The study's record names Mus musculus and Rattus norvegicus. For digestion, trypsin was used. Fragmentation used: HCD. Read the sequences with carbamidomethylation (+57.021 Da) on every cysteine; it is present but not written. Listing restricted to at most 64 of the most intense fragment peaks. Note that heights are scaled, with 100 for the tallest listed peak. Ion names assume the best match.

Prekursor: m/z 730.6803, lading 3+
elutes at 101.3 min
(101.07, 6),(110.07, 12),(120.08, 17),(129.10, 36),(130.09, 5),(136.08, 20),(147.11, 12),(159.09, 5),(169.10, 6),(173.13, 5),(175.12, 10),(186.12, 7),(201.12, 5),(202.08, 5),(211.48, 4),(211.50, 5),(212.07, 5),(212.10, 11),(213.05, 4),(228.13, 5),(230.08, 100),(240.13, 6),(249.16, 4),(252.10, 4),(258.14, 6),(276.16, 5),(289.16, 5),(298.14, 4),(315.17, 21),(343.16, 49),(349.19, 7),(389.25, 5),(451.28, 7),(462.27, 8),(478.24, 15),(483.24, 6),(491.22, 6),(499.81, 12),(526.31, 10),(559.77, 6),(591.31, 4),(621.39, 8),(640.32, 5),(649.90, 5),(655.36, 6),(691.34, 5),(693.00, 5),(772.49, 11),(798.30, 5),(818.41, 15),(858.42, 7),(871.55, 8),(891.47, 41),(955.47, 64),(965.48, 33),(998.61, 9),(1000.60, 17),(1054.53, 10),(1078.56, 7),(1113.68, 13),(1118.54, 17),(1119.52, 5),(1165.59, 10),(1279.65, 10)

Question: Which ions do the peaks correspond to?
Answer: imm(H) 110.07, imm(F) 120.08, imm(Y) 136.08, y1 175.12, y3-H2O++ 186.12, b2 212.10, b3-NH3 252.10, y2 276.16, internal-LNS 315.17, y3 389.25, y7++ 483.24, y4 526.31, y10++ 640.32, y5 655.36, b8 798.30, y6 818.41, y7 965.48, y8 1078.56, y9 1165.59, y10 1279.65

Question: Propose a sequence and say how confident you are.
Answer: NPGADDNNLNSIFYEHLTR
ID confidence: secure
Likely co-fragmented peptide: YGKLEVASLLLQK, 2+, precursor 731.44. Ions: y1 147.11, b3 349.19, b4 462.27, b5 591.31, y7 772.49, y8 871.55, y9 1000.60, y10 1113.68